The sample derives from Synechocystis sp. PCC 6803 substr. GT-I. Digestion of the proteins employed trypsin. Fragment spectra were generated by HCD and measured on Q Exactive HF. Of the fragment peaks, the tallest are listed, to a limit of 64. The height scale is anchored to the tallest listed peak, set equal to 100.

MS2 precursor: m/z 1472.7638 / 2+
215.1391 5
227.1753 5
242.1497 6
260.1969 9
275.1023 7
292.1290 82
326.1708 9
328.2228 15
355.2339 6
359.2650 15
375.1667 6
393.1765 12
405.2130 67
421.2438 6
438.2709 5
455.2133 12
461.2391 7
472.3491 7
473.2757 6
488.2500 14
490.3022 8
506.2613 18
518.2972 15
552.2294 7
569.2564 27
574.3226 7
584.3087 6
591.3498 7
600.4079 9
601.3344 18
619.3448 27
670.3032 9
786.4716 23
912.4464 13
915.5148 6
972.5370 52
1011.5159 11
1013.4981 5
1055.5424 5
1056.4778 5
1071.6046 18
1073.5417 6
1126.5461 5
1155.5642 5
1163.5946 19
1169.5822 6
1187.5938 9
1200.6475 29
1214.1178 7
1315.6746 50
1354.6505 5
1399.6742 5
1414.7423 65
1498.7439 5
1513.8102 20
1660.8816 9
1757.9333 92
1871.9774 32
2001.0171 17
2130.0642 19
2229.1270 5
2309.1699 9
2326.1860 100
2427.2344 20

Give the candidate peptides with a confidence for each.
YQLLTPVEENPFVVDEVGEGEQIVLK, probability 0.99

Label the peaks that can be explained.
260.1969  y2+ +LK
359.2650  y3+ +V
472.3491  y4+ +I
600.4079  y5+ +Q
786.4716  y7+ +GE
915.5148  y8+ +E
972.5370  y9+ +G
1071.6046  y10+ +V
1200.6475  y11+ +E
1315.6746  y12+ +D
1414.7423  y13+ +V
1513.8102  y14+ +V
1660.8816  y15+ +F
1757.9333  y16+ +P
1871.9774  y17+ +N
2001.0171  y18+ +E
2130.0642  y19+ +E
2229.1270  y20+ +V
2326.1860  y21+ +P
1163.5946  y21++
2427.2344  y22+ +T
1214.1178  y22++
292.1290  b2+ +YQ
405.2130  b3+ +L
518.2972  b4+ +L
619.3448  b5+ +T
1073.5417  b9+
1187.5938  b10+ +N
2309.1699  y21-NH3+
275.1023  b2-NH3+
601.3344  b5-H2O+
1055.5424  b9-H2O+
1169.5822  b10-H2O+
490.3022  a4+
591.3498  a5+
215.1391  internal-LT
227.1753  internal-LL
242.1497  internal-QL
326.1708  internal-PVE
328.2228  internal-LLT
355.2339  internal-QLL
455.2133  internal-PVEE
461.2391  internal-FVVD
569.2564  internal-PVEEN